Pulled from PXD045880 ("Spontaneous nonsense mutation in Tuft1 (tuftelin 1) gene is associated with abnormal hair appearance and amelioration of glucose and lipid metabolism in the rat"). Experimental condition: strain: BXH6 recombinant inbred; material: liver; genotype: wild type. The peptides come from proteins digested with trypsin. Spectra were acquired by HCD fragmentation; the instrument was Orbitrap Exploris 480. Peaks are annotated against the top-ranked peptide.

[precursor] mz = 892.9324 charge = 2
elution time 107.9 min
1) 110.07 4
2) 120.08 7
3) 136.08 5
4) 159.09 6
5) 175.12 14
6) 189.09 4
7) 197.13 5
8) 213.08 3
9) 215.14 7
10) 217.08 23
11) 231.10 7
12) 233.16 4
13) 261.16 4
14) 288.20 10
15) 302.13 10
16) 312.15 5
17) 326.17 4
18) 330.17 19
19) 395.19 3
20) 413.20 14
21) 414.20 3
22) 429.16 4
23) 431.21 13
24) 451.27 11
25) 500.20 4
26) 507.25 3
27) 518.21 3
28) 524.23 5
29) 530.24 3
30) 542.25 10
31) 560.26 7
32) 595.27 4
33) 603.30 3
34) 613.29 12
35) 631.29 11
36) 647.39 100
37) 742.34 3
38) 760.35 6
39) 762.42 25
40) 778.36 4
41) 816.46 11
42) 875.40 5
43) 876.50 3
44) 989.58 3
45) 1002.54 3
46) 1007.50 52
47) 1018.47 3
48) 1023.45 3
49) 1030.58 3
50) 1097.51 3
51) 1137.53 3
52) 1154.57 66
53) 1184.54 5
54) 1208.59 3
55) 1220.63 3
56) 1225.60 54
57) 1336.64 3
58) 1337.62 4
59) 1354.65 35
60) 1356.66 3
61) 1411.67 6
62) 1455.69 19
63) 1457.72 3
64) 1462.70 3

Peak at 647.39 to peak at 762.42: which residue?
The gap is 115.03, which matches aspartate (D), residue mass 115.03.

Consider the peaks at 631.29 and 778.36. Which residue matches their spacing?
Subtraction gives 147.07, which matches the residue mass of phenylalanine (F) (147.07).

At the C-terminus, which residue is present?
R, arginine.

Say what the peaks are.
120.08 = F immonium | 136.08 = Y immonium | 175.12 = y1+ | 189.09 = a2+ | 197.13 = int. PV | 215.14 = int. LT | 217.08 = b2+ | 231.10 = int. TE | 288.20 = y2+ | 302.13 = int. TEA | 312.15 = b3-H2O+ | 330.17 = b3+ | 413.20 = b4-H2O+ | 431.21 = b4+ | 451.27 = y3+ | 542.25 = b5-H2O+ | 560.26 = b5+ | 603.30 = a6+ | 613.29 = b6-H2O+ | 631.29 = b6+ | 647.39 = y5+ | 760.35 = b7-H2O+ | 762.42 = y6+ | 778.36 = b7+ | 1007.50 = y8+ | 1023.45 = b9+ | 1154.57 = y9+ | 1225.60 = y10+ | 1336.64 = y11-H2O+ | 1337.62 = y11-NH3+ | 1354.65 = y11+ | 1455.69 = y12+

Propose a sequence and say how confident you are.
TDLTEAFNMDPVYLR
Est. probability: 0.99

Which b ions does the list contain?
b2, b3, b4, b5, b6, b7 and b9.

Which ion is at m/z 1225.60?
m/z 1225.60 corresponds to y10+, i.e. the last 10 residues (AFNMDPVYLR), charge 1+.